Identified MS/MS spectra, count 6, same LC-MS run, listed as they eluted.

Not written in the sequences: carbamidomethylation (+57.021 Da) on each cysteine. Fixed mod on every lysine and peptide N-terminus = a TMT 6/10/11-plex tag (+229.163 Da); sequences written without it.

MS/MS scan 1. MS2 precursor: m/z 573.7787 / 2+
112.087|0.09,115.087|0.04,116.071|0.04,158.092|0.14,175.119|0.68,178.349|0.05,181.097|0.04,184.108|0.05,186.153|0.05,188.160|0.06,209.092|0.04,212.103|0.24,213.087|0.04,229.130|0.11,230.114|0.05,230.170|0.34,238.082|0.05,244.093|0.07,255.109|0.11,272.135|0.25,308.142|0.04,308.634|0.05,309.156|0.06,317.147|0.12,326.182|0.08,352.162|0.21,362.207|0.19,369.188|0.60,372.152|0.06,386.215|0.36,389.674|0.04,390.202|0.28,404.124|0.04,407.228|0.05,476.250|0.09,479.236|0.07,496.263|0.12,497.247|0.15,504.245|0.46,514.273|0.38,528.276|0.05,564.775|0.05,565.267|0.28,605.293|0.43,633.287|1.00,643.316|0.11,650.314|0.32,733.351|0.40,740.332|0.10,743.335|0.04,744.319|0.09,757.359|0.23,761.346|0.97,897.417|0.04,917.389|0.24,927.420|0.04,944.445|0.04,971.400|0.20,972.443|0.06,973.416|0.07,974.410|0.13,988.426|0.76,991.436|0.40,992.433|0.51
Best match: CNEQPNR, 99%
Precursor error: -1.9 ppm; Bonds covered: 5 of 6; Stretches of unproven order: P5-N6
Peak annotations: 112.087 [immonium R-NH3]; 158.092 [y1-NH3+]; 175.119 [y1+]; 184.108 [internal PN-CO]; 212.103 [internal PN]; 230.170 [tag ion]; 244.093 [internal NE]; 272.135 [y2-NH3+]; 362.207 [a1+]; 369.188 [y3-NH3+]; 372.152 [internal NEQ]; 386.215 [y3+]; 390.202 [b1+]; 476.250 [a2+]; 496.263 [y4-H2O+]; 497.247 [y4-NH3+]; 504.245 [b2+]; 514.273 [y4+]; 564.775 [prec-H2O++]; 565.267 [prec-NH3++]; 605.293 [a3+]; 633.287 [b3+]; 643.316 [y5+]; 733.351 [a4+]; 740.332 [y6-NH3+]; 743.335 [b4-H2O+]; 744.319 [b4-NH3+]; 757.359 [y6+]; 761.346 [b4+]; 944.445 [a6+]; 972.443 [b6+]

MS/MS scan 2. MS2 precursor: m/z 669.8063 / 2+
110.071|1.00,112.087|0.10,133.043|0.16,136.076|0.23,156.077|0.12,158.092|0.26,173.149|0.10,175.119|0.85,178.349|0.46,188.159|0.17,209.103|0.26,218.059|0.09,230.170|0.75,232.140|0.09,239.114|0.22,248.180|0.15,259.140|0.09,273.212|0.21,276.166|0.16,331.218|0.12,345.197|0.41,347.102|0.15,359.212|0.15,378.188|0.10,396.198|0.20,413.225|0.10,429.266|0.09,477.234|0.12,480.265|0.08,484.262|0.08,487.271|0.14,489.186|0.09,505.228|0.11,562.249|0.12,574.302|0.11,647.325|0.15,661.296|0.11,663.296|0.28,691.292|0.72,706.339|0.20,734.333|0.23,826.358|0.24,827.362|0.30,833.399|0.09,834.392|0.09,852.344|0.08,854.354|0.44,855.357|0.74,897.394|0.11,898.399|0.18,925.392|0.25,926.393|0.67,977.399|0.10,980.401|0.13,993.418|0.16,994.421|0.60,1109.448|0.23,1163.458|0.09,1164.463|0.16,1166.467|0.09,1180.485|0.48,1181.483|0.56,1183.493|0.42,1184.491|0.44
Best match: EQSCVNCGR, 95%
Precursor error: -2.9 ppm; Bonds covered: 7 of 8; Stretches of unproven order: N6-C7
Peak annotations: 112.087 [immonium R-NH3]; 133.043 [immonium C(cam)]; 158.092 [y1-NH3+]; 175.119 [y1+]; 230.170 [tag ion]; 232.140 [y2+]; 331.218 [a1+]; 359.212 [b1+]; 487.271 [b2+]; 489.186 [y4-NH3+]; 574.302 [b3+]; 661.296 [prec-NH3++]; 706.339 [a4+]; 734.333 [b4+]; 833.399 [b5+]; 852.344 [y7+]; 980.401 [y8+]
Likely co-fragmented peptide: DCGEYAHTR, 2+, precursor 669.31. Ions: 276.166 [y2+]; 413.225 [y3+]; 484.262 [y4+]; 505.228 [b2+]; 562.249 [b3+]; 647.325 [y5+]; 691.292 [b4+]; 854.354 [b5+]; 925.392 [b6+]; 993.418 [y8+]

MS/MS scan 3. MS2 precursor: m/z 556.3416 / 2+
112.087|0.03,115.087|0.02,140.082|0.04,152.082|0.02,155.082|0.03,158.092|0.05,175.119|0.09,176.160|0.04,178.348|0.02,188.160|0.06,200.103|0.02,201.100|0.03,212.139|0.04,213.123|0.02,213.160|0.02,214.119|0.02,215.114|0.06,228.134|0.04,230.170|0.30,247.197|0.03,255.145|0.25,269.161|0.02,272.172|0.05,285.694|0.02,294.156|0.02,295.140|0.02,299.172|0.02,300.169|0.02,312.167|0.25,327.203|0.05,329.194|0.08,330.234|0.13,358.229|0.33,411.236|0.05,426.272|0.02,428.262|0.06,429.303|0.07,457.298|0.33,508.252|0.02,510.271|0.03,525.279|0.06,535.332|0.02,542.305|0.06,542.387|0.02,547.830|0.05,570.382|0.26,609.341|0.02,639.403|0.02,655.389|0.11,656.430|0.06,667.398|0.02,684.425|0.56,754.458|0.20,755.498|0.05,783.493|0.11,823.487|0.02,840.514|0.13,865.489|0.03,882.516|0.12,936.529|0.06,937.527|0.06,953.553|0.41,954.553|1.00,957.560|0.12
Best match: QVLNVGPR, 99%
Precursor error: -2.3 ppm; Bonds covered: 7 of 7; Stretches of unproven order: none
Peak annotations: 112.087 [immonium R-NH3]; 155.082 [internal GP]; 158.092 [y1-NH3+]; 175.119 [y1+]; 213.160 [internal VL]; 214.119 [internal NV]; 228.134 [internal LN]; 230.170 [tag ion]; 255.145 [y2-NH3+]; 272.172 [y2+]; 312.167 [y3-NH3+]; 327.203 [internal VLN]; 329.194 [y3+]; 330.234 [a1+]; 358.229 [b1+]; 411.236 [y4-NH3+]; 426.272 [internal VLNV]; 428.262 [y4+]; 429.303 [a2+]; 457.298 [b2+]; 525.279 [y5-NH3+]; 542.305 [y5+]; 542.387 [a3+]; 547.830 [prec-NH3++]; 570.382 [b3+]; 655.389 [y6+]; 656.430 [a4+]; 667.398 [b4-NH3+]; 684.425 [b4+]; 754.458 [y7+]; 755.498 [a5+]; 783.493 [b5+]; 823.487 [b6-NH3+]; 840.514 [b6+]

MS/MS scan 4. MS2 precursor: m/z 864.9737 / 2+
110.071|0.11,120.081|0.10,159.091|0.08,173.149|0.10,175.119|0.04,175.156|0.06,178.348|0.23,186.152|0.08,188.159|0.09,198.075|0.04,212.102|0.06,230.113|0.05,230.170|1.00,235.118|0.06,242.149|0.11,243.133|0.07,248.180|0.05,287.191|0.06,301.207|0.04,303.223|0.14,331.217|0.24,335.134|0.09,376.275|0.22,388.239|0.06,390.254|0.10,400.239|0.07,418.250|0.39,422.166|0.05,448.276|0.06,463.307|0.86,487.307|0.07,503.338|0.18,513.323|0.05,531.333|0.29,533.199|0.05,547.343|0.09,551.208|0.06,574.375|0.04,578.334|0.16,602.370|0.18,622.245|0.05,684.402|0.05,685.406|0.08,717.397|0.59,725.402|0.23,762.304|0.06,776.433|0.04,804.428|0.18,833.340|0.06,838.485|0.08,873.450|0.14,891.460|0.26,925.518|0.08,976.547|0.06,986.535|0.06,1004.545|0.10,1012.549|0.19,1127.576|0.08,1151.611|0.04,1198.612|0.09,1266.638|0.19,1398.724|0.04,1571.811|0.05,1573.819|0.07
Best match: TSLADSSIFDSK, 99%
Precursor error: -1.1 ppm; Bonds covered: 11 of 11; From protein: Protein ECT2 (ECT2, Q9H8V3); Position in protein: 14-25; Stretches of unproven order: none
Peak annotations: 120.081 [immonium F]; 230.170 [tag ion]; 303.223 [a1+]; 331.217 [b1+]; 376.275 [y1+]; 390.254 [a2+]; 400.239 [b2-H2O+]; 418.250 [b2+]; 463.307 [y2+]; 503.338 [a3+]; 513.323 [b3-H2O+]; 531.333 [b3+]; 574.375 [a4+]; 578.334 [y3+]; 602.370 [b4+]; 717.397 [b5+]; 725.402 [y4+]; 776.433 [a6+]; 804.428 [b6+]; 838.485 [y5+]; 873.450 [b7-H2O+]; 891.460 [b7+]; 925.518 [y6+]; 976.547 [a8+]; 986.535 [b8-H2O+]; 1004.545 [b8+]; 1012.549 [y7+]; 1127.576 [y8+]; 1151.611 [b9+]; 1198.612 [y9+]; 1266.638 [b10+]; 1398.724 [y11+]

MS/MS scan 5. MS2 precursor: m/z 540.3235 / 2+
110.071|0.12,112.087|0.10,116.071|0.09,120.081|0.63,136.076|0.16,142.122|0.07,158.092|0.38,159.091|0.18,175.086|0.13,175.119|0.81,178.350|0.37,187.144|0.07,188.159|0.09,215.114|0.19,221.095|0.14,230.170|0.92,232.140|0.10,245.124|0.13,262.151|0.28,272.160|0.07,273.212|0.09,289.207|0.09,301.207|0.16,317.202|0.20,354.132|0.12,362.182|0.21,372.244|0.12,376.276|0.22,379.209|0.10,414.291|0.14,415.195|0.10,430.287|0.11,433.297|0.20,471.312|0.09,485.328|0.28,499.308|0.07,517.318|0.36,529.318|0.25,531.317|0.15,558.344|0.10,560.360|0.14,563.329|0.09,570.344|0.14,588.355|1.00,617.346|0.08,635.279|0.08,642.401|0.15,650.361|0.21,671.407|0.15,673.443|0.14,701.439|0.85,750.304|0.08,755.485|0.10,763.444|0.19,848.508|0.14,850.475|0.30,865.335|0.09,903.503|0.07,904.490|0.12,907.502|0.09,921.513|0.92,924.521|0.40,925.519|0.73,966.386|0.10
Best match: SLSALFGR, 99%
Precursor error: -1.2 ppm; Bonds covered: 7 of 7; Stretches of unproven order: none
Peak annotations: 112.087 [immonium R-NH3]; 120.081 [immonium F]; 158.092 [y1-NH3+]; 175.119 [y1+]; 215.114 [y2-NH3+]; 230.170 [tag ion]; 232.140 [y2+]; 272.160 [internal LSA]; 289.207 [a1+]; 317.202 [b1+]; 362.182 [y3-NH3+]; 379.209 [y3+]; 430.287 [b2+]; 499.308 [b3-H2O+]; 517.318 [b3+]; 531.317 [prec-H2O++]; 560.360 [a4+]; 563.329 [y5+]; 570.344 [b4-H2O+]; 588.355 [b4+]; 650.361 [y6+]; 673.443 [a5+]; 701.439 [b5+]; 763.444 [y7+]; 848.508 [b6+]

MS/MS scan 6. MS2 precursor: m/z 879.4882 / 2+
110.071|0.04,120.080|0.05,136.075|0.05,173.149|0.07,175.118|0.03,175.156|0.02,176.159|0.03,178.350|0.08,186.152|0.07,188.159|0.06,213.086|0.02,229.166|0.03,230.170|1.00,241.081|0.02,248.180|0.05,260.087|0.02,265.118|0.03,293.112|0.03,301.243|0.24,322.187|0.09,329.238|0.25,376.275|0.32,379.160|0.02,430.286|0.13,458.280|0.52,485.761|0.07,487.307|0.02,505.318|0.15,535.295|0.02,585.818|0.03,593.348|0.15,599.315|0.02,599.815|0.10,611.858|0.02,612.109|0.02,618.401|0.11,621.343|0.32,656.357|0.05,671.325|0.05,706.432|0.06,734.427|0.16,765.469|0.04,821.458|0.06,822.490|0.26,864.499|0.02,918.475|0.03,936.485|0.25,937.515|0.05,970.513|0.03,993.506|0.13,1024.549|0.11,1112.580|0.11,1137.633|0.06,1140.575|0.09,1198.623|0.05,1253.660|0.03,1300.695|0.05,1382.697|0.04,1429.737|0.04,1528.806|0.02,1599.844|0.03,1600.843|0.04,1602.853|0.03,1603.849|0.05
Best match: VEYLSDGFLEK, 99%
Precursor error: -2.0 ppm; Bonds covered: 10 of 10; Stretches of unproven order: none
Peak annotations: 120.080 [immonium F]; 136.075 [immonium Y]; 230.170 [tag ion]; 260.087 [internal SDG]; 265.118 [internal EY-CO]; 293.112 [internal EY]; 301.243 [a1+]; 329.238 [b1+]; 376.275 [y1+]; 430.286 [a2+]; 458.280 [b2+]; 487.307 [y2-H2O+]; 505.318 [y2+]; 593.348 [a3+]; 618.401 [y3+]; 621.343 [b3+]; 706.432 [a4+]; 734.427 [b4+]; 765.469 [y4+]; 821.458 [b5+]; 822.490 [y5+]; 918.475 [b6-H2O+]; 936.485 [b6+]; 937.515 [y6+]; 993.506 [b7+]; 1024.549 [y7+]; 1112.580 [a8+]; 1137.633 [y8+]; 1140.575 [b8+]; 1253.660 [b9+]; 1300.695 [y9+]; 1382.697 [b10+]; 1429.737 [y10+]

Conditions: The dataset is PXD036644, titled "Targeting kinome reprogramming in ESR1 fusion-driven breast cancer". The study's record names Homo sapiens and Mus musculus. Conditions of this sample: material: patient-derived xenograft tumor; clinical group: ER-positive breast cancer; fraction: 05. Protein cleavage by trypsin. Tandem mass spectra were obtained on LTQ Orbitrap by means of HCD fragmentation.